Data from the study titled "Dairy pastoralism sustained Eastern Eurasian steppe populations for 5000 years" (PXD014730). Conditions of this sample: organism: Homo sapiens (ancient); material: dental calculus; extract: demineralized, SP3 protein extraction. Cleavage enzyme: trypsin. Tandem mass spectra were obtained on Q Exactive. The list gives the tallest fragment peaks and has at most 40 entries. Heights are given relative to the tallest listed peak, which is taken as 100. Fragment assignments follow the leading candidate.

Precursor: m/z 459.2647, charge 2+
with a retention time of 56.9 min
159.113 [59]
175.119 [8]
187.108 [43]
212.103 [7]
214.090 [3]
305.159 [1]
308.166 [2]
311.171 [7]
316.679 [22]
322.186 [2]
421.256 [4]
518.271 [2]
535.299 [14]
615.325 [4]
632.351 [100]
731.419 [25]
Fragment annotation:
m/z 175.119: y1 +R
m/z 322.186: y2 +F
m/z 421.256: y3 +V
m/z 535.299: y4 +N
m/z 632.351: y5 +P
m/z 316.679: y5^2
m/z 731.419: y6 +V
m/z 187.108: b2 +SV
m/z 305.159: y2-17
m/z 518.271: y4-17
m/z 615.325: y5-17
m/z 308.166: y5-17^2
m/z 159.113: a2
m/z 212.103: PN internal
m/z 311.171: VPN internal
Peptide: SVVPNVFR, firm, 99%
Mods: none
Chemical formula: C42H68N12O11
Matched intensity: 99%
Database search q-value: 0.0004
Neutral mass: 916.515 Da
Residues the ladder does not order: S1-V2